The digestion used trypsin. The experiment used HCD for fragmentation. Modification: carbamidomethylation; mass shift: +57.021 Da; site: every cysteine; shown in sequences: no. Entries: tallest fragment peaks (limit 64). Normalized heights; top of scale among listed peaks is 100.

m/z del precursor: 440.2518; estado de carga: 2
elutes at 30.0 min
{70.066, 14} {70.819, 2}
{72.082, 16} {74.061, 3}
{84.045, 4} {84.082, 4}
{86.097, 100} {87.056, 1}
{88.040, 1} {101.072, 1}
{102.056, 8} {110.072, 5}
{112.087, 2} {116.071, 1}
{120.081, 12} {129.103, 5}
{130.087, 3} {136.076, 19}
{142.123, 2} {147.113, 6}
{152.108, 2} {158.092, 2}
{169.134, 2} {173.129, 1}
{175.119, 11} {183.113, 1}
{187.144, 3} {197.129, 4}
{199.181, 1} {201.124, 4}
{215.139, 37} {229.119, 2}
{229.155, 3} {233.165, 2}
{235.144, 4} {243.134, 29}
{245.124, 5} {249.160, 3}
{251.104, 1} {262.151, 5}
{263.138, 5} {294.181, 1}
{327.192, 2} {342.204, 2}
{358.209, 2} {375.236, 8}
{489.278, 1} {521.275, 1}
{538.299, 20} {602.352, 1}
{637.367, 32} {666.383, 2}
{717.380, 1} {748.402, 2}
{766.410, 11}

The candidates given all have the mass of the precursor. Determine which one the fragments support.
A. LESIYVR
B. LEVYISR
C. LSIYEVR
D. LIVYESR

Option B, LEVYISR.

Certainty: very strong
Annotated peaks: 72.082 = V immonium, 84.045 = E-H2O immonium, 86.097 = L/I immonium, 102.056 = E immonium, 112.087 = R-NH3 immonium, 136.076 = Y immonium, 158.092 = y1-NH3, 173.129 = int. IS-CO, 175.119 = y1, 183.113 = int. IS-H2O, 201.124 = int. IS, 215.139 = a2, 229.119 = int. EV, 235.144 = int. VY-CO, 243.134 = b2, 245.124 = y2-NH3, 262.151 = y2, 263.138 = int. VY, 342.204 = b3, 358.209 = y3-NH3, 375.236 = y3, 521.275 = y4-NH3, 538.299 = y4, 637.367 = y5, 748.402 = y6-H2O, 766.410 = y6